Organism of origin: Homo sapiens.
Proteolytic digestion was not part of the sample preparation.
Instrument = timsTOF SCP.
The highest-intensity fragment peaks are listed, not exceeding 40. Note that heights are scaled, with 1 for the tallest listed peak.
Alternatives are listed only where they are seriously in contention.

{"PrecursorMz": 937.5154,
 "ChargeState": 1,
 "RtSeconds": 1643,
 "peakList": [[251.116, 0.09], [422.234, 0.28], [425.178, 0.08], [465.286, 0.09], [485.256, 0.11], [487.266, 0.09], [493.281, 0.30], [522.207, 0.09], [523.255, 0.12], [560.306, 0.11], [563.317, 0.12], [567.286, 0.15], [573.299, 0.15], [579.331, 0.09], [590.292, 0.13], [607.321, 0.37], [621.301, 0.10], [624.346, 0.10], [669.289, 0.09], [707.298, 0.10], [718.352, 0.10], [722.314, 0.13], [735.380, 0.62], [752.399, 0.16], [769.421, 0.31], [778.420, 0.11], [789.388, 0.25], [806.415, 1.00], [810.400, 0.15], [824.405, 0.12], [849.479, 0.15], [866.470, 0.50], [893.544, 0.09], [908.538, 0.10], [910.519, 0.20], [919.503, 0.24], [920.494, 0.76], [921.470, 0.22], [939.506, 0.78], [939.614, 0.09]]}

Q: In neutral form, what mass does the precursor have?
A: The value is 936.508 Da, the product of (m/z − 1.00728) and 1.

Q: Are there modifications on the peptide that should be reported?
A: None.

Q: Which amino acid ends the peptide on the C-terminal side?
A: Leucine or isoleucine, written L/I.

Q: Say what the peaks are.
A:
internal PPVQ 422.23
a5+ 465.29
b5+ 493.28
internal PVQNQ 567.29
y5+ 573.30
a6+ 579.33
b6-NH3+ 590.29
b6+ 607.32
b7-NH3+ 718.35
b7+ 735.38
y7-NH3+ 752.40
y7+ 769.42
a8+ 778.42
b8-NH3+ 789.39
b8+ 806.42
y8+ 866.47
precursor-H2O+ 919.50

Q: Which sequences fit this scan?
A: {"APPVQNQAL": "very strong"}

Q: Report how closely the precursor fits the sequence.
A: Error in ppm: +5.6 (calculated m/z 937.5102).

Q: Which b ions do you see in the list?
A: b5, b6, b7 and b8.